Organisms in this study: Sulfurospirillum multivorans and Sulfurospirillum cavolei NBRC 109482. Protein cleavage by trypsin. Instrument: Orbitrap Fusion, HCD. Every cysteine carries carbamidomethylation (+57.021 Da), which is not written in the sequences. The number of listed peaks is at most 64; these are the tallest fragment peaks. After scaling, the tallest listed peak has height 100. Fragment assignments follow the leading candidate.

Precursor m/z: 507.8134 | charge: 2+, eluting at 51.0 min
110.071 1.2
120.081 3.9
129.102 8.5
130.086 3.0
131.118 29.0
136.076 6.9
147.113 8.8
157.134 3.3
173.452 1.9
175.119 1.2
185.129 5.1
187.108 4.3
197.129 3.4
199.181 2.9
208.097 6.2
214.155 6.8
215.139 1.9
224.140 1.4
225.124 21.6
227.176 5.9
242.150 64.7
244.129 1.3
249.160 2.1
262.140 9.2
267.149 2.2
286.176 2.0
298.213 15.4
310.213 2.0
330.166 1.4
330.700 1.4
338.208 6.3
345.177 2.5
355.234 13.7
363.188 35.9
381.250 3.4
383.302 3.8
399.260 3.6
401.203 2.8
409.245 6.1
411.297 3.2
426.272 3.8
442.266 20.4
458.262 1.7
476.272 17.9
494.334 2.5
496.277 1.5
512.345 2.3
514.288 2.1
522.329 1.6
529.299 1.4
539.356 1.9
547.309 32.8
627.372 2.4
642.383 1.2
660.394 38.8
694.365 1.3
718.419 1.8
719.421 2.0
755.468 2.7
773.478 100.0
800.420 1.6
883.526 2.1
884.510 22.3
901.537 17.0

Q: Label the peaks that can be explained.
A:
mz,ion
147.113,y1 +K
262.140,y2 +D
363.188,y3 +T
476.272,y4 +I
547.309,y5 +A
660.394,y6 +L
330.700,y6++
773.478,y7 +L
901.537,y8 +Q
242.150,b2 +IQ
355.234,b3 +L
539.356,b5 +LA
129.102,y1-H2O
130.086,y1-NH3
244.129,y2-H2O
345.177,y3-H2O
458.262,y4-H2O
529.299,y5-H2O
642.383,y6-H2O
755.468,y7-H2O
883.526,y8-H2O
884.510,y8-NH3
442.266,y8-H2O++
224.140,b2-H2O
225.124,b2-NH3
338.208,b3-NH3
522.329,b5-NH3
214.155,a2
157.134,int LA-CO
185.129,int LA
197.129,int IT-H2O
199.181,int LL-CO
215.139,int IT
227.176,int LL
286.176,int AIT
298.213,int LLA
330.166,int ITD
399.260,int LAIT
401.203,int AITD
411.297,int LLAI
426.272,int QLLA

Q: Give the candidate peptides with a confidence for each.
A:
1. IQLLAITDK (prob. 0.99)

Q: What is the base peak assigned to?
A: mz=773.478; ion=y7; description=the last 7 residues (LLAITDK), charge 1+

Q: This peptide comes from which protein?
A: KpsF/GutQ family sugar-phosphate isomerase (CFH80_04595, A0A2D3WFJ5, Sulfurospirillum cavolei), residues 294 to 302 (shared; other genes: 1).

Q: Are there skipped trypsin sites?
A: No missed cleavages.